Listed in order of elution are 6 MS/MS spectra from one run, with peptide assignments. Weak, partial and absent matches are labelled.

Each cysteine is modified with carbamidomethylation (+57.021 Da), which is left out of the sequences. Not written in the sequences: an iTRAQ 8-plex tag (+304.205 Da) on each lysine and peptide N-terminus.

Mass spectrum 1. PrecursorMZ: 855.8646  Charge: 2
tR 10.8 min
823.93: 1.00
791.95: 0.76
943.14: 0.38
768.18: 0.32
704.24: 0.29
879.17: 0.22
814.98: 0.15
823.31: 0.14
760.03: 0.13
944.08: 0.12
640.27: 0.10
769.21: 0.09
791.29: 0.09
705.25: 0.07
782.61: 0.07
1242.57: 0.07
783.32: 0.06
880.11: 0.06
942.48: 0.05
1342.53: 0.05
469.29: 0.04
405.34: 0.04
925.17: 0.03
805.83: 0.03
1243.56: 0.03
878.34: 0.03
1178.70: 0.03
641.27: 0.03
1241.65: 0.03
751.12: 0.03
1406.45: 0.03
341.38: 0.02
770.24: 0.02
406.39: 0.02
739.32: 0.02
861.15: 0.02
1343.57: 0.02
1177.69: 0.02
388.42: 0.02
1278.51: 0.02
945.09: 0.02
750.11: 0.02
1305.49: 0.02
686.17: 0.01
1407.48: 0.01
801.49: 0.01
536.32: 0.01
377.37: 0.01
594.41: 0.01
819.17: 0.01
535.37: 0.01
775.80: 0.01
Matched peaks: 469.29 -> y3 +M[Dioxidation]MR, 768.18 -> y6 +PSD, 943.14 -> b6, 1242.57 -> b9 +PSD, 751.12 -> y6-NH3, 769.21 -> y6 M+1, 944.08 -> b6 M+1, 1243.56 -> b9 M+1
Sequence: TTSSM[Oxidation]DPSDM[Dioxidation]MR
Estimated confidence: outside chance
Next best: TTSSM[Oxidation]DPSDMM[Dioxidation]R (outside chance)
Localization is not certain.
Neutral mass: 1709.715 Da

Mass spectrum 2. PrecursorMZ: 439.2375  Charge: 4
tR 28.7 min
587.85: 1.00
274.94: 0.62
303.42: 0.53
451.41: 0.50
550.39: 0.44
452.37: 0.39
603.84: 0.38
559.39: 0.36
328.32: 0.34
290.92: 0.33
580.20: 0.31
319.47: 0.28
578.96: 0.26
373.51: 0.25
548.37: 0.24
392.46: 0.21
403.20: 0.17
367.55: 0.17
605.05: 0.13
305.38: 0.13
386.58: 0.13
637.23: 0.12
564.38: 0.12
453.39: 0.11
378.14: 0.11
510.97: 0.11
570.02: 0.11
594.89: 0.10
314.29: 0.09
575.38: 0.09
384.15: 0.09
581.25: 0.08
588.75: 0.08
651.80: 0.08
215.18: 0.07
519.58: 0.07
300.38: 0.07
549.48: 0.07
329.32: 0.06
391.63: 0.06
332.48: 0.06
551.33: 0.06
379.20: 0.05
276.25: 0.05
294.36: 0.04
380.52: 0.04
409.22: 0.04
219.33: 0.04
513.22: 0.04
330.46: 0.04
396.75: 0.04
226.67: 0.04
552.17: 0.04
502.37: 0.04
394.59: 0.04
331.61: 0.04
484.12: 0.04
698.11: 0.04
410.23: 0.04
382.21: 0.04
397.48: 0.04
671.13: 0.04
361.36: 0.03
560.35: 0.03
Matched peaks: 451.41 -> y1 +K, 548.37 -> y2 +P, 303.42 -> y3++ +G, 510.97 -> y7++, 559.39 -> y8++ +P, 587.85 -> y9++ +G, 651.80 -> y10++ +Q, 580.20 -> b2 +FQ, 637.23 -> b3 +G, 575.38 -> b8++, 603.84 -> b9++ +G, 594.89 -> b9-H2O++, 549.48 -> y2 M+1, 581.25 -> b2 M+1
Sequence: FQGPDN[Deamidated]GQGPK
Estimated confidence: probable
Next best: FQGPDNGQ[Deamidated]GPK (outside chance)
Localization is not certain.
Error: -2.7 ppm
Neutral mass: 1752.921 Da

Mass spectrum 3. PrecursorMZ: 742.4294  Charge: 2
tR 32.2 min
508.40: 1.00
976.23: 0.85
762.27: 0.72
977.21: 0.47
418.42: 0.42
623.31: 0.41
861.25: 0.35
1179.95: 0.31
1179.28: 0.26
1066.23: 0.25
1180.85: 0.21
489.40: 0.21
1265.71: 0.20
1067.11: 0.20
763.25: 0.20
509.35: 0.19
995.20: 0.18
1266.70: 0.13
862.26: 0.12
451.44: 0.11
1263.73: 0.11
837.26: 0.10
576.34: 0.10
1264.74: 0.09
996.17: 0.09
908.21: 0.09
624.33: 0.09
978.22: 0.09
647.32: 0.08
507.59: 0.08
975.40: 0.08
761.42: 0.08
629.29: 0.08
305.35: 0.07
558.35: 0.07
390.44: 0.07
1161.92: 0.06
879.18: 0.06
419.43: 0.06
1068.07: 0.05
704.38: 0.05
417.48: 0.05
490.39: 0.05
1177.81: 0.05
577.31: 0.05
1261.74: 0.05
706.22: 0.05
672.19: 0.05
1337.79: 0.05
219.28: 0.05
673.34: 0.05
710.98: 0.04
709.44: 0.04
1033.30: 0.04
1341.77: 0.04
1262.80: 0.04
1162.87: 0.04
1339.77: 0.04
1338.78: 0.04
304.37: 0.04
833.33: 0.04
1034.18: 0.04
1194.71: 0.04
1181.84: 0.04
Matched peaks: 451.44 -> y1 +K, 508.40 -> y2 +G, 623.31 -> y3 +N[Deamidated], 837.26 -> y5 +DV, 908.21 -> y6 +A, 995.20 -> y7 +S, 1066.23 -> y8 +A, 418.42 -> b1 +L, 576.34 -> b3 +AS, 647.32 -> b4 +A, 762.27 -> b5 +D, 861.25 -> b6 +V, 976.23 -> b7 +N[Deamidated], 1033.30 -> b8 +G, 704.38 -> y4-H2O, 558.35 -> b3-H2O, 629.29 -> b4-H2O, 833.33 -> a6, 489.40 -> b2 or y7-H2O++, 419.43 -> b1 M+1, 509.35 -> y2 M+1, 577.31 -> b3 M+1, 624.33 -> y3 M+1, 763.25 -> b5 M+1, 862.26 -> b6 M+1, 977.21 -> b7 M+1, 996.17 -> y7 M+1, 1067.11 -> y8 M+1
Sequence: LASADVN[Deamidated]GK
Estimated confidence: secure
Next best: none
Error: -4.1 ppm
Neutral mass: 1482.844 Da

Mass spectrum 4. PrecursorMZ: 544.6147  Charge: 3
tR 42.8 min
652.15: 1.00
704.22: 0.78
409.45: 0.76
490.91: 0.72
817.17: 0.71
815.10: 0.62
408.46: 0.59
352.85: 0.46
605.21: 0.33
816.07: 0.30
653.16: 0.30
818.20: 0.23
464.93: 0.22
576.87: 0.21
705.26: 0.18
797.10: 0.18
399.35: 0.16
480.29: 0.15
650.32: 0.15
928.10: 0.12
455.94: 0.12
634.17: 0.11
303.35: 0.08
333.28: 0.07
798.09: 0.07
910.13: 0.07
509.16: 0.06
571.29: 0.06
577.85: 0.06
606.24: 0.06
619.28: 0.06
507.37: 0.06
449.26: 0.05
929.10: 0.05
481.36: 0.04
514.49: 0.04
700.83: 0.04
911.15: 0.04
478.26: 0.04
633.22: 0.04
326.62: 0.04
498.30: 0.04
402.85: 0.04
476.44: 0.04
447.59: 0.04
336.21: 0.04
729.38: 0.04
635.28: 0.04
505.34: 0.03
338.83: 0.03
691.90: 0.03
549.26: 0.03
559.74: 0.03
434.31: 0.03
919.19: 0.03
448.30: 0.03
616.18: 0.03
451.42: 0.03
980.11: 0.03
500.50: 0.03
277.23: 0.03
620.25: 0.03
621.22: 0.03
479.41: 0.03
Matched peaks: 480.29 -> y4, 652.15 -> y6 +N[Deamidated]G, 326.62 -> y6++, 815.10 -> y7 +Y, 408.46 -> y7++, 928.10 -> y8 +L, 464.93 -> y8++, 605.21 -> b3 +GNE, 704.22 -> b4 +V, 352.85 -> b4++, 817.17 -> b5 +L, 490.91 -> b6++ +Y, 576.87 -> b8++ +N[Deamidated]G, 650.32 -> b9++ +F, 634.17 -> y6-H2O, 399.35 -> y7-H2O++ or y7-NH3++, 455.94 -> y8-H2O++ or y8-NH3++, 481.36 -> y4 M+1, 606.24 -> b3 M+1, 635.28 -> y6-H2O M+1, 653.16 -> y6 M+1, 705.26 -> b4 M+1, 816.07 -> y7 M+1, 818.20 -> b5 M+1, 929.10 -> y8 M+1
Sequence: GNEVLYN[Deamidated]GFTGR
Estimated confidence: probable
Next best: none
Error: -2.2 ppm
Neutral mass: 1630.822 Da

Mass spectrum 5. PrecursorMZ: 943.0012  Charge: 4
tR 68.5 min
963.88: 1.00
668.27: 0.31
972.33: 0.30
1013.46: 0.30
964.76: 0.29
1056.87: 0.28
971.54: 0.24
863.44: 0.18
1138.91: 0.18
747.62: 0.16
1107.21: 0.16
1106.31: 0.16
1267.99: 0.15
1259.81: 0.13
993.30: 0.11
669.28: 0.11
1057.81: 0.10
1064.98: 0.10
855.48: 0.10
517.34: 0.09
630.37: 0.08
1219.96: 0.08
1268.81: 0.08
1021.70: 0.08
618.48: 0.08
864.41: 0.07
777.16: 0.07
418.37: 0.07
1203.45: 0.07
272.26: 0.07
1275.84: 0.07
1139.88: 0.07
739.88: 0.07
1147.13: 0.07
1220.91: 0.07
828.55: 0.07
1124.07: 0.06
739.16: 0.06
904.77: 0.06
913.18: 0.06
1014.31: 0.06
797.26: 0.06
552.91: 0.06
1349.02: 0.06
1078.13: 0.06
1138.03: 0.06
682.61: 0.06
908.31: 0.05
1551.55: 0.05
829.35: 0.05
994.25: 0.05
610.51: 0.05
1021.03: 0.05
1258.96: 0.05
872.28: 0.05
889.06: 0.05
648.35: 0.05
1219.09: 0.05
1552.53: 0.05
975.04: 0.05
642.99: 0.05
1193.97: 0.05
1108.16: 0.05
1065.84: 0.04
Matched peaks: none
Sequence: not identified
Neutral mass: 3767.976 Da

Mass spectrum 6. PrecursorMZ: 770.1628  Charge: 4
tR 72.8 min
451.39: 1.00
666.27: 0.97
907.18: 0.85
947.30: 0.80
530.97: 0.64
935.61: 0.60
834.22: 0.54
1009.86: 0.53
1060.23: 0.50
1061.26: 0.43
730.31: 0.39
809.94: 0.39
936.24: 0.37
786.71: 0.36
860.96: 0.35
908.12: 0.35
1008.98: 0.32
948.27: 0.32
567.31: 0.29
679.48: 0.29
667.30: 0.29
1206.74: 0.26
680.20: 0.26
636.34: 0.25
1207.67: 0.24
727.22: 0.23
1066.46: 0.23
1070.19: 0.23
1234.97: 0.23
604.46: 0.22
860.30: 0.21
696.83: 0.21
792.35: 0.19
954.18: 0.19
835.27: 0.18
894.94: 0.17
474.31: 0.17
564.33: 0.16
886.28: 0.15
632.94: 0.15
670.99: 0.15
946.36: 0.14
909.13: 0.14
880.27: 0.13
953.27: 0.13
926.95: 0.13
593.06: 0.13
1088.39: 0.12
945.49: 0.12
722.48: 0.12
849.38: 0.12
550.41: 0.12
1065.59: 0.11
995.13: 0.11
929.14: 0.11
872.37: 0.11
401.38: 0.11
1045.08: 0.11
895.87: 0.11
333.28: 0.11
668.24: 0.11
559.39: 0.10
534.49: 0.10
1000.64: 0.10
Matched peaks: none
Sequence: no confident match
Neutral mass: 3076.622 Da

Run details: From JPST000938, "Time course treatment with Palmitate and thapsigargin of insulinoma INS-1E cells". Sample origin: Rattus rattus. The protease here was trypsin. Instrument: LTQ Orbitrap Velos, CID. Fragment tolerance: 0.5 m/z.